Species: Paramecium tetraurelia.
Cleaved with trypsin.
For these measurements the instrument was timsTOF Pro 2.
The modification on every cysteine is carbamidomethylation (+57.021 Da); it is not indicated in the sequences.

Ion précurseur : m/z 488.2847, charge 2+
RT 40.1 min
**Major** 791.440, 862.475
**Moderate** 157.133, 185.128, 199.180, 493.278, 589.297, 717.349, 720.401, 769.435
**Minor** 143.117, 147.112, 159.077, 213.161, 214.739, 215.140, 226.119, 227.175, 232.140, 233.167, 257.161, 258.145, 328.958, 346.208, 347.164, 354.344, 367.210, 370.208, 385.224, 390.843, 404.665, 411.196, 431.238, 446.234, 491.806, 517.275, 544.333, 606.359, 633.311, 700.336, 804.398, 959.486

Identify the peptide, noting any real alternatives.
IAANLFAQK, probability 99%

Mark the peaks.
[(147.112, "y_1"), (157.133, "a_2"), (185.128, "b_2"), (257.161, "y_2-H2O"), (258.145, "y_2-NH3"), (346.208, "y_3"), (370.208, "b_4"), (493.278, "y_4"), (606.359, "y_5"), (720.401, "y_6"), (791.440, "y_7"), (862.475, "y_8")]

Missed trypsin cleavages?
No site was missed.

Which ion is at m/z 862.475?
mz=862.475; ion=y_8; description=the last 8 residues (AANLFAQK), charge 1+

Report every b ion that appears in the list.
b2 and b4.